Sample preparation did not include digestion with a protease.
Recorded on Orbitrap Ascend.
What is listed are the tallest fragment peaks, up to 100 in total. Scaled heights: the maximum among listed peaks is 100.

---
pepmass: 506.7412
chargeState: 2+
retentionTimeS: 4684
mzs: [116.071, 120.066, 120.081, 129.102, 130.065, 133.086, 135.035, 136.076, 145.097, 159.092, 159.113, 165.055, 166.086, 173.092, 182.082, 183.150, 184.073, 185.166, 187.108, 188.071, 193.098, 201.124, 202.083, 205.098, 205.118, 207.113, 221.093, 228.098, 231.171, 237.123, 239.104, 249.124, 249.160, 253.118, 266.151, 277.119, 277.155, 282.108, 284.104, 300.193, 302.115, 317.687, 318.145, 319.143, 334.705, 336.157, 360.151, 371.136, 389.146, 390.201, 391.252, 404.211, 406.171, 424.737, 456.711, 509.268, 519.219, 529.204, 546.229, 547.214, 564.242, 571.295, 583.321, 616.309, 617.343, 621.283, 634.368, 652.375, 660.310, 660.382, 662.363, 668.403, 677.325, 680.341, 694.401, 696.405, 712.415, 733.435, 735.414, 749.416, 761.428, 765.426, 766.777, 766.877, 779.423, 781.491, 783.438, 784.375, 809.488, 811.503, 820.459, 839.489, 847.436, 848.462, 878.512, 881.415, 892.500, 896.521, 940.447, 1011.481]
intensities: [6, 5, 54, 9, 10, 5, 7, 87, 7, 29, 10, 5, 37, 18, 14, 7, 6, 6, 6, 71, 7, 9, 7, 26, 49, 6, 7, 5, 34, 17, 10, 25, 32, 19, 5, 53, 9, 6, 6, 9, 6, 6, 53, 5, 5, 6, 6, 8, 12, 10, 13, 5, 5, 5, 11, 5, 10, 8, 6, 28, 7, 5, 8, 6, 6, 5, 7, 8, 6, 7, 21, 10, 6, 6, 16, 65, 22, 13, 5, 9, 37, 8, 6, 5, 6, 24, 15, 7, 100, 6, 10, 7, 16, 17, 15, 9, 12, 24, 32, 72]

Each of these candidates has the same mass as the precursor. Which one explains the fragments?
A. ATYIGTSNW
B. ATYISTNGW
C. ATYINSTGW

A.

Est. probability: 99%
Peaks accounted for:
ion	m/z
imm Y	136.076
a2	145.097
imm W	159.092
b2	173.092
y1	205.098
y2-17	302.115
b3-18	318.145
y2	319.143
b3	336.157
y3-17	389.146
y3	406.171
y5-18	546.229
y5-17	547.214
y5	564.242
y6	677.325